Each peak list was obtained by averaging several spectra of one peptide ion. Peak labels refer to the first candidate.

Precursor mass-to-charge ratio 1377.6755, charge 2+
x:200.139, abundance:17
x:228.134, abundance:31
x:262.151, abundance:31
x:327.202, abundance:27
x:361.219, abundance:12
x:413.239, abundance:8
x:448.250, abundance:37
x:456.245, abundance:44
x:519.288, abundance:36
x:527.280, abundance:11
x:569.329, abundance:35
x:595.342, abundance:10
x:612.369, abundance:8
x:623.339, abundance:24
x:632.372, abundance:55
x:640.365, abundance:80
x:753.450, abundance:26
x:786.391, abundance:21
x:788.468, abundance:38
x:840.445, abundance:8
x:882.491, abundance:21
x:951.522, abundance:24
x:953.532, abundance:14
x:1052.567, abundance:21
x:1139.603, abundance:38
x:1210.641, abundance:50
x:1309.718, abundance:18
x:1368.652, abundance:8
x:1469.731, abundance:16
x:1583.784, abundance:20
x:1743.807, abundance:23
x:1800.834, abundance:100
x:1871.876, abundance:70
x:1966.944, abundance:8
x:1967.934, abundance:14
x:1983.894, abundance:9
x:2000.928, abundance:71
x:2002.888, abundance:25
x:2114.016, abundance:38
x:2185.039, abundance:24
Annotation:
a2 200.139
b2 228.134
y2 262.151
b3 327.202
y3 361.219
VELA internal 413.239
y4 448.250
b4 456.245
y5 519.288
b5 569.329
a6 612.369
b6-NH3 623.339
y6 632.372
b6 640.365
b7 753.450
y8 788.468
b8 882.491
y9 951.522
b9 953.532
y10 1052.567
y11 1139.603
y12 1210.641
y13 1309.718
y14 1469.731
y19-H2O 1983.894
ID: NIVELAIEAGC(+57.02)N(+0.98)C(+57.02)VASTYGVLASVSR
Reliability: 99%
Modified residues: carbamidomethylation on C11, deamidation on N12 and carbamidomethylation on C13
Chemical formula: C116H192N32O41S2
Calculated monoisotopic mass: 2753.3364 Da
Share of listed intensity explained: 61%
Protein's organism: Escherichia coli

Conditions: Species sampled: Escherichia coli. Precursors were fragmented using HCD.